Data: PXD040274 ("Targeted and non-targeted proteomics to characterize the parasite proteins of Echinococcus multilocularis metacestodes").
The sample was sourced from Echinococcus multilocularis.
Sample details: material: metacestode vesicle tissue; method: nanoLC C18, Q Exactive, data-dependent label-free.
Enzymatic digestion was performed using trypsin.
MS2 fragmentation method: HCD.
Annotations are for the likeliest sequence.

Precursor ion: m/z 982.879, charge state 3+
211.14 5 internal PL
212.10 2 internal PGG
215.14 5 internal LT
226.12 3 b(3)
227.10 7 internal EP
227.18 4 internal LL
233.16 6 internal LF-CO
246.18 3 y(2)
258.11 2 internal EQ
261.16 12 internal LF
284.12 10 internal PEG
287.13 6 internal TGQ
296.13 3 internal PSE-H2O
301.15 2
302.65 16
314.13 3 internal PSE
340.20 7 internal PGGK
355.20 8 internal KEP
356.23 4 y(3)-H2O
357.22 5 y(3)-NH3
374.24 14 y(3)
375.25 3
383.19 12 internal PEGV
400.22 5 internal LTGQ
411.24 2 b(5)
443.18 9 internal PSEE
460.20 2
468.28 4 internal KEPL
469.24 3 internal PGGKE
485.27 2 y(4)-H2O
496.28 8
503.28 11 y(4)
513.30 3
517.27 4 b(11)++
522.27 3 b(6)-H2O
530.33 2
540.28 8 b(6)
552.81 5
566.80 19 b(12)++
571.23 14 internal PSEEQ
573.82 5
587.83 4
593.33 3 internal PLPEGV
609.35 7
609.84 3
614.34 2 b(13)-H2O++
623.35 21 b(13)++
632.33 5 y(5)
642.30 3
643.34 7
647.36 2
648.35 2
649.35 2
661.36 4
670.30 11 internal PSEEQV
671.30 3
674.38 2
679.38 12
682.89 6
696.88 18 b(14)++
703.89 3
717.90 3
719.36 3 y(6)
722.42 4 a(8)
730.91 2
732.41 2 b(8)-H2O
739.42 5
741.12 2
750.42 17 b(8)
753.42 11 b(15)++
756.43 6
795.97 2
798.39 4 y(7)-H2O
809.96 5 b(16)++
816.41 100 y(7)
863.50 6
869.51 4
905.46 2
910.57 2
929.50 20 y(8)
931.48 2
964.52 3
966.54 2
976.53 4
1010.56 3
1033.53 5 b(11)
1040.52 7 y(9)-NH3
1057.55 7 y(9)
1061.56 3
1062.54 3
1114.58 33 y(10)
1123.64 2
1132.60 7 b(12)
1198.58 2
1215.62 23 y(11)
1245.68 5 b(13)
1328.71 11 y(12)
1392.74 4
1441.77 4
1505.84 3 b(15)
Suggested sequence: APGGKEPLPEGVLFLLLTGQIPSEEQVK
Match confidence: 99%
Other contenders: none
Modifications: none; Elemental formula: C135H220N32O41; Share of listed intensity explained: 75%; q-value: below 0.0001; Protein: Citrate synthase (EmuJ_001028500, A0A068YK77); Taxon: Echinococcus multilocularis; Neutral mass: 2945.615 Da